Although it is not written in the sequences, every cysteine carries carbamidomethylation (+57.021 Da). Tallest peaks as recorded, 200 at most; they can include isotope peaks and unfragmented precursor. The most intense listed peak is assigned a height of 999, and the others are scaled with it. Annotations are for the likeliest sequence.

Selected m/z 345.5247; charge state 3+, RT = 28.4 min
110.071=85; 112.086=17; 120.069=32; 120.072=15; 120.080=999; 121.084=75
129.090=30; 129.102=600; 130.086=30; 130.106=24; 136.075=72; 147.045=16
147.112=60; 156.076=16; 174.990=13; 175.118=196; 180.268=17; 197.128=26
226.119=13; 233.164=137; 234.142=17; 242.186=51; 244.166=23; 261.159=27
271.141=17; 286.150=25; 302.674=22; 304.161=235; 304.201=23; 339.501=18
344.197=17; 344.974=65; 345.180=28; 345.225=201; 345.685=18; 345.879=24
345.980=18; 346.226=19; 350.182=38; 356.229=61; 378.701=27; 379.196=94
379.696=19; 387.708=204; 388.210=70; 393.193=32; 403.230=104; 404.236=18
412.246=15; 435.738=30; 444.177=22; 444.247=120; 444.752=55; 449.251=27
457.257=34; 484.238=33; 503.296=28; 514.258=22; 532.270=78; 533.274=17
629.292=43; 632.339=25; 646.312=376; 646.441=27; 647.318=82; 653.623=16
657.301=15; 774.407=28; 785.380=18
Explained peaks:
y1 175.118
y2 304.161
y3 403.230
y4 532.270
y5 646.312
y6 774.407
y6++ 387.708
y7++ 444.247
b2 261.159
b4 503.296
b5 632.339
y2-H2O 286.150
y4-H2O 514.258
y5-NH3 629.292
y6-H2O++ 378.701
y6-NH3++ 379.196
y7-NH3++ 435.738
a2 233.164
int(LK) 242.186
int(LKN) 356.229
imm(R-NH3) 112.086
imm(F) 120.080
imm(F) 13C 121.084
y6-NH3++ 13C 379.696
y6++ 13C 388.210
y3 13C 404.236
y7++ 13C 444.752
y4 13C 533.274
y5 13C 647.318
Leading candidate: FLKNEVER, 99%
Mods: none; Theoretical neutral mass: 1033.5556 Da; Explained intensity: 64%; Bond coverage: 7 of 7; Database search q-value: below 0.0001; Residues the ladder does not order: none

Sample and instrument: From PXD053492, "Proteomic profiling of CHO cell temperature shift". The sample derives from Cricetulus griseus. Recorded for this sample: strain: CHO-K1 (monoclonal antibody producing); material: cells; medium: SFM-II; treatment: temperature shift to 31 °C. Enzyme: trypsin. Instrument and fragmentation method: Orbitrap Eclipse, HCD.